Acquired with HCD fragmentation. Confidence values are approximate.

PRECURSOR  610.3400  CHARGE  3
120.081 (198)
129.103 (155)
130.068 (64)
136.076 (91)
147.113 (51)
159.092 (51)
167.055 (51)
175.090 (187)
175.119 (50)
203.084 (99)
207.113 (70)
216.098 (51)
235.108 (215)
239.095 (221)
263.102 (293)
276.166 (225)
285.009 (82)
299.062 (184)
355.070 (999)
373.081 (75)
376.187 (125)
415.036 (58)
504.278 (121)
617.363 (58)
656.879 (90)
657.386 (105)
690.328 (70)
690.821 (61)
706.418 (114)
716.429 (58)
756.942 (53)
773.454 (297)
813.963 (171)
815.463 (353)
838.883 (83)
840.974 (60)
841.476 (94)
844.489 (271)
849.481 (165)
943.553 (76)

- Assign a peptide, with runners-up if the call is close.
  MANTVNAALKPLETLSR 0.90

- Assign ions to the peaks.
  y1 at 175.119; y7 at 815.463; y8 at 943.553; y12(2+) at 656.879; y13(2+) at 706.418; y14(2+) at 756.942; y15(2+) at 813.963; y16(2+) at 849.481; b2 at 203.084; y16-NH3(2+) at 840.974; a2 at 175.090; y12(2+) 13C at 657.386; y16-NH3(2+) 13C at 841.476

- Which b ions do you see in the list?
  b2.

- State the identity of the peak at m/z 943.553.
  m/z 943.553 = y8; the last 8 residues (KPLETLSR), charge 1+.

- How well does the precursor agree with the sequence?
  The error is +5.7 ppm, given a calculated m/z of 610.3365.

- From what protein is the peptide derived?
  E3 ubiquitin-protein ligase HUWE1 (HUWE1, Q7Z6Z7), residues 2239 to 2255.